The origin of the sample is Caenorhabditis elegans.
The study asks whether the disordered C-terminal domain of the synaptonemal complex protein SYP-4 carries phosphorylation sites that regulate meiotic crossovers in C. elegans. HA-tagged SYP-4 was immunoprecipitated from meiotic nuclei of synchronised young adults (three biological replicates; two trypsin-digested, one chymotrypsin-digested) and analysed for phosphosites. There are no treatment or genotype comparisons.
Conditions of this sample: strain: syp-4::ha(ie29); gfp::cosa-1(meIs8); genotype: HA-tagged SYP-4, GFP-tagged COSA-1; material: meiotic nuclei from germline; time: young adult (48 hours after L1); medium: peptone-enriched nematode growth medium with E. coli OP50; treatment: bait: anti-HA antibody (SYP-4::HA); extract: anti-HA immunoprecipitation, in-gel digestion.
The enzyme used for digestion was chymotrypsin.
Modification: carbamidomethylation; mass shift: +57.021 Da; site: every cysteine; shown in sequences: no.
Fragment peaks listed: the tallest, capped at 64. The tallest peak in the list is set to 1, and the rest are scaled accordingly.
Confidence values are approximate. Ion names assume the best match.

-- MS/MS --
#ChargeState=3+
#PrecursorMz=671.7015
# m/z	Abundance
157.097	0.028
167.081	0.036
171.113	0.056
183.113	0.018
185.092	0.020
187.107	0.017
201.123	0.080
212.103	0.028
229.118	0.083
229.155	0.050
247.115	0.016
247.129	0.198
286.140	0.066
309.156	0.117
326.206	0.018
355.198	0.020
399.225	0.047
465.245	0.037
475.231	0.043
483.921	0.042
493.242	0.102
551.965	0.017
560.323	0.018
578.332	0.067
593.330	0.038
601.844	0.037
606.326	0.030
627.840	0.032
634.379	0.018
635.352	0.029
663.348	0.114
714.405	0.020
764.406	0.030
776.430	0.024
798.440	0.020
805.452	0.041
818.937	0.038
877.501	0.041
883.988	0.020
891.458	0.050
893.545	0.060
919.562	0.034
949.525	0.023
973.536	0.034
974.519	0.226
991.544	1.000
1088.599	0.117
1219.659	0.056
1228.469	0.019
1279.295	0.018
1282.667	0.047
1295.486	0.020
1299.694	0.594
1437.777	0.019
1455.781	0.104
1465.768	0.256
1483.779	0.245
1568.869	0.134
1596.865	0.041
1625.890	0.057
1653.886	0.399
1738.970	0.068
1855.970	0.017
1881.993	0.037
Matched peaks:
157.097	internal-PS-CO
167.081	internal-PS-H2O
171.113	internal-IG
183.113	internal-SI-H2O
185.092	internal-PS
201.123	internal-SI
212.103	internal-PN
229.118	y2-H2O+
247.129	y2+
286.140	internal-GID
309.156	internal-PPN
326.206	b5++
355.198	internal-PSIG
399.225	y4-H2O+
493.242	internal-PPNPS
593.330	b10++
606.326	internal-PPNPSI
634.379	b5-NH3+
714.405	y7+
818.937	b15-NH3++
883.988	b16++
973.536	b8-H2O+
974.519	b8-NH3+
991.544	b8+
1088.599	b9+
1282.667	b11-NH3+
1299.694	b11+
1455.781	a13+
1465.768	b13-H2O+
1483.779	b13+
1568.869	a14+
1596.865	b14+
1625.890	a15+
1653.886	b15+
1881.993	b17+
Best candidate: RQLPRPQDPPNPSIGIDL, almost certain, 99%
Modified residues: none | Elemental formula: C88H145N27O27 | Precursor error: +1.2 ppm | Bond coverage: 10 of 17 | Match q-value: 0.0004 | Observed mass: 2012.083 Da